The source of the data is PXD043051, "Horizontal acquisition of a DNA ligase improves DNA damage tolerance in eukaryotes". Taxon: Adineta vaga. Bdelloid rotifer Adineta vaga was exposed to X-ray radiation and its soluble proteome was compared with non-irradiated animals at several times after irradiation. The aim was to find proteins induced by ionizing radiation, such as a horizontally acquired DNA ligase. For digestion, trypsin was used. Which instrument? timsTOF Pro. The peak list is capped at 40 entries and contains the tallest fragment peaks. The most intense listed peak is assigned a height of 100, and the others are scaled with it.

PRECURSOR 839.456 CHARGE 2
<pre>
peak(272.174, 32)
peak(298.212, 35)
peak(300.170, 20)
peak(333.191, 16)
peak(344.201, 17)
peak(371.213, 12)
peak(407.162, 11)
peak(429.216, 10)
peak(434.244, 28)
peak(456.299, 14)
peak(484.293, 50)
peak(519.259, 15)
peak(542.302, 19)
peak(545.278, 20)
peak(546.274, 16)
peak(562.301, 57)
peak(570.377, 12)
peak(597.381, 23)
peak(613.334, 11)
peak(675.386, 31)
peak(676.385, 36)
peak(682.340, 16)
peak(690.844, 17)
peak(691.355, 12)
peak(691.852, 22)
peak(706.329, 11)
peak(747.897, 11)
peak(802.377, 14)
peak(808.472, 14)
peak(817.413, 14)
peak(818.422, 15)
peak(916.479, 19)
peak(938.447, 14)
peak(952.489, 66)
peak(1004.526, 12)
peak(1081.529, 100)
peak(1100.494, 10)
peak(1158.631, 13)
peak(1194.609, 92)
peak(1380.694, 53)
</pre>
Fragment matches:
- int(IW-CO), 272.174
- b3, 298.212
- int(IW), 300.170
- y2, 333.191
- int(WLE), 429.216
- y3, 434.244
- a4, 456.299
- b4, 484.293
- int(NYLQ), 519.259
- y4-NH3, 545.278
- y4, 562.301
- b5, 597.381
- y5, 675.386
- y10-NH3(2+), 682.340
- y10(2+), 690.844
- y7, 952.489
- y8, 1081.529
- y9, 1194.609
- y10, 1380.694
Peptide call: AIIWLENYLQTWK, very high, 99%
Modifications: none
Chemical formula: C82H120N18O20
Matched intensity: 69%
Neutral mass: 1676.897 Da
Stretches of unproven order: A1-I3, N7-Y8, W12-K13